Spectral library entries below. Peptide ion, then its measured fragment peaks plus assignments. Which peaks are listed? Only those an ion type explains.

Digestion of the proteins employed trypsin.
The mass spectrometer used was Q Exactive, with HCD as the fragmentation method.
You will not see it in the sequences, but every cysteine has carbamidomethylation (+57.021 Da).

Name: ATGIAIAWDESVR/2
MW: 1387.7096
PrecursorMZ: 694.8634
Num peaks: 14
145.097 13 a2
159.092 11 imm(W)
175.118 49 y1
212.103 25 b3-H2O
230.113 21 b3
242.150 23 internal-GIA
343.198 14 b4
396.223 18 b5-H2O
490.260 39 y4
605.290 15 y5
791.369 51 y6
862.403 100 y7
975.489 57 y8
1046.523 76 y9
Conf.: confident, 99%